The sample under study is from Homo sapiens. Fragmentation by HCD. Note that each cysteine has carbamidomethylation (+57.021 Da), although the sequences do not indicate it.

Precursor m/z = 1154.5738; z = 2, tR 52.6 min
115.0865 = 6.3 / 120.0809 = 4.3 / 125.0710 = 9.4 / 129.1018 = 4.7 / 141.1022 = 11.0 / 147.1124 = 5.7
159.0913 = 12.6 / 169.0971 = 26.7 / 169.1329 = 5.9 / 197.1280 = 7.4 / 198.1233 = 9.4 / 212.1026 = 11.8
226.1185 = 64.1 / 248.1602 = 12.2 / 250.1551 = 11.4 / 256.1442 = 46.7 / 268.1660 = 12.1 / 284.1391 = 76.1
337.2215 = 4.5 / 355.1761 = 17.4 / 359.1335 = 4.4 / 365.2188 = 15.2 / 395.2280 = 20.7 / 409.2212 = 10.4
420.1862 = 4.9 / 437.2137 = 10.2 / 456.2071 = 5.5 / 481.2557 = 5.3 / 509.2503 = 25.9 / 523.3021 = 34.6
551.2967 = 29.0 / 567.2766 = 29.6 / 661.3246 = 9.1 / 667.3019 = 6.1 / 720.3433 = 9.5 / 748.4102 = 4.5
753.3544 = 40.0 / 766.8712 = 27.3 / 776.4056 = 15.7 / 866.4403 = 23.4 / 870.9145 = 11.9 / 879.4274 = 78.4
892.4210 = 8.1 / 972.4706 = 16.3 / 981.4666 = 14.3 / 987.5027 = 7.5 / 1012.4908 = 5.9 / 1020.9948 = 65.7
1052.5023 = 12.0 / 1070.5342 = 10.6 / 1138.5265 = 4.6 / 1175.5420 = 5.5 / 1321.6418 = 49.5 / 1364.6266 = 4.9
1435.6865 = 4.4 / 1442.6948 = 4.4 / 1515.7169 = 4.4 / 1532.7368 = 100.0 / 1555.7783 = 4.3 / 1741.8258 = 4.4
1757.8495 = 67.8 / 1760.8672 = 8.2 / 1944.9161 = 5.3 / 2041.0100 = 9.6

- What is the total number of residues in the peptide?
  The peptide has 21 residues.

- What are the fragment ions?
  y1+ 147.1124 | y2+ 248.1602 | y3+ 395.2280 | y5+ 567.2766 | y6+ 753.3544 | y7+ 866.4403 | y8+ 981.4666 | y9+ 1052.5023 | y12+ 1321.6418 | y12++ 661.3246 | y13+ 1435.6865 | y14+ 1532.7368 | y14++ 766.8712 | y16+ 1757.8495 | y16++ 879.4274 | y17++ 972.4706 | y18++ 1020.9948 | y19++ 1070.5342 | b2+ 169.0971 | b3+ 268.1660 | b4+ 365.2188 | b5+ 551.2967 | b7+ 776.4056 | b9+ 987.5027 | b14+ 1442.6948 | b15+ 1555.7783 | y1-H2O+ 129.1018 | y14-NH3+ 1515.7169 | y16-NH3++ 870.9145 | b3-H2O+ 250.1551 | a2+ 141.1022 | a4+ 337.2215 | a5+ 523.3021 | a7+ 748.4102 | internal-PV-CO 169.1329 | internal-PV 197.1280 | internal-PQ-CO 198.1233 | internal-PN 212.1026 | internal-PQ 226.1185 | internal-PW-CO 256.1442 | internal-PW 284.1391 | internal-WGD 359.1335 | internal-PQPN 437.2137 | internal-PATAD 456.2071 | internal-PWPQ 509.2503 | internal-PWPQPN 720.3433 | imm(F) 120.0809 | imm(W) 159.0913

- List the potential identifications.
  APVPWPQPNPATADIWGDFTK (99%)

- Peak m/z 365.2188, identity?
  The annotation at m/z 365.2188 is b4+, which stands for the first 4 residues (APVP), charge 1+.

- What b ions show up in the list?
  b2, b3, b4, b5, b7, b9, b14 and b15.

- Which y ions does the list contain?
  y1, y2, y3, y5, y6, y7, y8, y9, y12, y13, y14, y16, y17, y18 and y19.